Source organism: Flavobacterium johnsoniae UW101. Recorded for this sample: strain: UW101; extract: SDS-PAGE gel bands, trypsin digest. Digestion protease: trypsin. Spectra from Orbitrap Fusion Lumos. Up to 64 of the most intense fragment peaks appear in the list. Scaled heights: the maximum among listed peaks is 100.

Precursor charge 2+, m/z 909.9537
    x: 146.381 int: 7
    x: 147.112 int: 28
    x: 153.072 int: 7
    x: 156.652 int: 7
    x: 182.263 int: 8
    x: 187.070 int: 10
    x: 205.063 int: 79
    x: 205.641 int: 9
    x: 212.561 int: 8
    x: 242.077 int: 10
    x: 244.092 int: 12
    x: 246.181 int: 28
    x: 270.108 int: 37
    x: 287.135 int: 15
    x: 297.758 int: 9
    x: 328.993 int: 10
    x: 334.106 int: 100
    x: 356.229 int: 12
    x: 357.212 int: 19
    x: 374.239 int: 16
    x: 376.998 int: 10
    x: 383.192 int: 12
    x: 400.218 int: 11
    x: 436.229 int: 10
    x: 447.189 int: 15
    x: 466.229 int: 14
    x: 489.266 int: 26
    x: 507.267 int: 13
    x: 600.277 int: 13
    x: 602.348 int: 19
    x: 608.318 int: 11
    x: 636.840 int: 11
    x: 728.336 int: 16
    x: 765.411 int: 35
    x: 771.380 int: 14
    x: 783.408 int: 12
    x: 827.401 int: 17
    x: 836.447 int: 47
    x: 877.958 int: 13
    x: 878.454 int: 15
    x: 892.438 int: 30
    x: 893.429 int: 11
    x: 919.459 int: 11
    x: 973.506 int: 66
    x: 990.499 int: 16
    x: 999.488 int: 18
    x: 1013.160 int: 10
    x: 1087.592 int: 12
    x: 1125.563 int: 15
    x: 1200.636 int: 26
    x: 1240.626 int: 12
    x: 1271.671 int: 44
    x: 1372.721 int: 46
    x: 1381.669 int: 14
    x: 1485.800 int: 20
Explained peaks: y1 at 147.112, internal GE at 187.070, b2 at 205.063, internal DQ at 244.092, y2 at 246.181, b3-64 at 270.108, internal TAN at 287.135, b3 at 334.106, y3-18 at 356.229, y3-17 at 357.212, y3 at 374.239, b4-64 at 383.192, internal LTAN at 400.218, internal ANLH at 436.229, b4 at 447.189, y4 at 489.266, b11-18^2 at 600.277, y5 at 602.348, y6 at 765.411, y7 at 836.447, precursor-64^2 at 877.958, precursor-64^2 13C at 878.454, b9-64 at 919.459, y8 at 973.506, b10-64 at 990.499, y10 at 1200.636, y11 at 1271.671, y12 at 1372.721, b13-64 at 1381.669, y13 at 1485.800
Peptide: M(ox)GELTANLHAYIDQVK [99%]
Modifications: oxidation on M1; Elemental formula: C79H127N21O26S; Error: -2.9 ppm; Explained intensity: 73%; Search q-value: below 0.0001; Protein: DUF3570 domain-containing protein (Fjoh_4468, A5FBF5); Residues: 163-178; Organism: Flavobacterium johnsoniae; Stretches of unproven order: M1-G2, N7-L8